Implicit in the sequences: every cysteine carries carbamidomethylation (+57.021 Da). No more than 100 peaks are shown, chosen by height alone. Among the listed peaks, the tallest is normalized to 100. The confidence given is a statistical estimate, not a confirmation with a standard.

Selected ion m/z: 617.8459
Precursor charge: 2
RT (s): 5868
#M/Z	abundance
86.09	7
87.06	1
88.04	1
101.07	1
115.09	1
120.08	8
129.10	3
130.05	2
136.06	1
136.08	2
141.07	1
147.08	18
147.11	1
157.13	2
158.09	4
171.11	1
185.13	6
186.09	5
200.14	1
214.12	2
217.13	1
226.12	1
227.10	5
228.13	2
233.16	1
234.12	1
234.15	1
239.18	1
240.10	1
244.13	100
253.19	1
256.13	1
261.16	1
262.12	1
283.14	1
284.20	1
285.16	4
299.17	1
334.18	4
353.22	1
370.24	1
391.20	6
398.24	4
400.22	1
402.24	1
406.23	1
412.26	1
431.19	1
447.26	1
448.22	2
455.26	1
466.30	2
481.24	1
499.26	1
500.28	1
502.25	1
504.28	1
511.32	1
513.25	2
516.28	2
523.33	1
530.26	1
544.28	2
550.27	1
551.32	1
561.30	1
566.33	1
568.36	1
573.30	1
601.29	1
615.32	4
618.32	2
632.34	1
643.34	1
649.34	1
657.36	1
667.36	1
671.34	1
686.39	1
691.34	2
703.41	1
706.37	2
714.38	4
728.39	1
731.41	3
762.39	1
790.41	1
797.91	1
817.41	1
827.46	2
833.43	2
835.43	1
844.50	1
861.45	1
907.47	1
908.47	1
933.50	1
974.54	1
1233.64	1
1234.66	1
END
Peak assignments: 147.08 -> y1, 244.13 -> y2, 391.20 -> y3, 504.28 -> y4, 185.13 -> b2, 284.20 -> b3, 398.24 -> b4, 511.32 -> b5, 731.41 -> b7, 844.50 -> b8, 130.05 -> y1-NH3, 226.12 -> y2-H2O, 227.10 -> y2-NH3, 551.32 -> b6-NH3, 714.38 -> b7-NH3, 827.46 -> b8-NH3, 974.54 -> b9-NH3, 157.13 -> a2, 370.24 -> a4, 703.41 -> a7, 171.11 -> internal AV, 200.14 -> internal NL-CO, 214.12 -> internal VN, 228.13 -> internal NL, 233.16 -> internal LF-CO, 261.16 -> internal LF, 285.16 -> internal AVN, 334.18 -> internal LGY, 447.26 -> internal LGYL, 448.22 -> internal NLGY, 481.24 -> internal GYLF, 86.09 -> imm L/I, 87.06 -> imm N, 101.07 -> imm Q, 120.08 -> imm F, 136.08 -> imm Y
Peptide candidates:
1. IAVNLGYLFPQ, 0.99
Formula: C60H91N13O15
Explained intensity: 73%
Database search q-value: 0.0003
Protein match: Ribosome-associated complex subunit SSZ1 (SMACR_01370, A0A8S8ZW18)
Organism: Sordaria macrospora
Residues whose order the peaks leave open: I1-A2, G6-Y7

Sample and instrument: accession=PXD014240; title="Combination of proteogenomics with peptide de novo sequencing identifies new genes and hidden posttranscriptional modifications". Sample source (organism): Sordaria macrospora. Sample details: strain: R19027 (wild type); genotype: wild type; genome: PRJNA391581; material: mycelium; time: 7 days; medium: BMM liquid medium; method: trypsin digestion, pH 8. Protease used: trypsin.